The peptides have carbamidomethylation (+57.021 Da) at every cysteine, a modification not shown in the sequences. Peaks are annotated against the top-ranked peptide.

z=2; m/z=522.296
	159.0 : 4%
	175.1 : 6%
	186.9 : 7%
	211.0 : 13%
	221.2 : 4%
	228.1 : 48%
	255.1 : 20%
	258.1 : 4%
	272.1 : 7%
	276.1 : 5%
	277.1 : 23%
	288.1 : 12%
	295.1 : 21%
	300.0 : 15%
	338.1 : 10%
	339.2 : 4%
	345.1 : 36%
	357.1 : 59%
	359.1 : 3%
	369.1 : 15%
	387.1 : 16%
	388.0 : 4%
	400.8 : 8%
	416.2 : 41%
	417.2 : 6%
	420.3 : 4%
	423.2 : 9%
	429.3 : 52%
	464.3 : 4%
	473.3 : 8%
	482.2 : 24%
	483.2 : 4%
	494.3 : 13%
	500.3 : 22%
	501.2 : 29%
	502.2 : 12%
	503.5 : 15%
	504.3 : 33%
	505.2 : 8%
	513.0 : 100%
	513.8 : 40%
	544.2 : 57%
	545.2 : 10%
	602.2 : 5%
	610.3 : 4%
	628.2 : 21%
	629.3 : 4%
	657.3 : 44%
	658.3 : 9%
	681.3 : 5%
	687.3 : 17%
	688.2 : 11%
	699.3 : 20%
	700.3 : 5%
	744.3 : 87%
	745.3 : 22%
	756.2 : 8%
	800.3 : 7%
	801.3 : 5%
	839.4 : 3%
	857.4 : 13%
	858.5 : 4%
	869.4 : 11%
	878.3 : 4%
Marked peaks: y1 +R 175.1, y2 +L 288.1, y3 +G 345.1, y4 +A 416.2, y5 +Q 544.2, y6 +L 657.3, y7 +S 744.3, y8 +L 857.4, y8²⁺ 429.3, b2 +N[Deamidated]A 186.9, b3 +L 300.0, b4 +S 387.1, b5 +L 500.3, b6 +Q 628.2, b7 +A 699.3, b8 +G 756.2, b9 +L 869.4, y8-H2O 839.4, b4-H2O 369.1, b5-H2O 482.2, b6-H2O 610.3, b7-H2O 681.3, a2 159.0, a3 272.1, a4 359.1, parent-H2O²⁺ 513.0, b4 isotope 388.0, y4 isotope 417.2, y5 isotope 545.2, b6 isotope 629.3, y6 isotope 658.3, b7 isotope 700.3, y7 isotope 745.3, y8 isotope 858.5
Peptide call: N[Deamidated]ALSLQAGLR
Assignment confidence: 99%
Runners-up: none found
Calculated mass: 1042.5771 Da
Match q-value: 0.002
Neutral mass: 1042.577 Da
Order not fixed by the main ion series: N1-A2

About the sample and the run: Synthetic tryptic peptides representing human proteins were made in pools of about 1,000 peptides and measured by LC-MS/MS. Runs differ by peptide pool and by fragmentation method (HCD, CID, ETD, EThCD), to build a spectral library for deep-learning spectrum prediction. Experimental condition: run type: standard; material: synthetic tryptic peptide pool. The fragmentation method was CID, and the measurements were made on Orbitrap Fusion ETD. MS2 resolution: low (0.5 m/z tolerance). Material: synthetic peptides.